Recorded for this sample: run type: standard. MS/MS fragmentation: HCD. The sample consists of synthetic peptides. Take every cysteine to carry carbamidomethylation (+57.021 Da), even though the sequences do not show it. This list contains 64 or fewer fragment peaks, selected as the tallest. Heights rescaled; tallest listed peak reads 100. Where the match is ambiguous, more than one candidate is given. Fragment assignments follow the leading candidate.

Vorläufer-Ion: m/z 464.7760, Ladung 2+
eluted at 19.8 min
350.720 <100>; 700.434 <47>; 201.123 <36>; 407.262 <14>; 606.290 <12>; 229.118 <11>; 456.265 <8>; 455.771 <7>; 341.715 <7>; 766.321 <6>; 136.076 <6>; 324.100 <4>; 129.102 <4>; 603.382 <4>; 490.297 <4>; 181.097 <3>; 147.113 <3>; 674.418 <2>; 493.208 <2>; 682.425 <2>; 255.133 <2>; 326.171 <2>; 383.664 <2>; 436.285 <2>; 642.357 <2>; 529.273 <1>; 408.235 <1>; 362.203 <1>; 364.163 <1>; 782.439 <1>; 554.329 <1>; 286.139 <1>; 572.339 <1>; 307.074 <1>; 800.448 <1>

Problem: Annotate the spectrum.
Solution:
y1 147.113
y3 362.203
y4 490.297
y5 603.382
y6 700.434
y6++ 350.720
y7++ 407.262
b2 229.118
b3 326.171
b7 782.439
y1-H2O 129.102
y6-H2O 682.425
y6-H2O++ 341.715
a2 201.123
p-H2O++ 455.771
p-NH3++ 456.265
int. PLKNT 554.329

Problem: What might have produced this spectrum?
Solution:
  DLPLKNTK (0.99)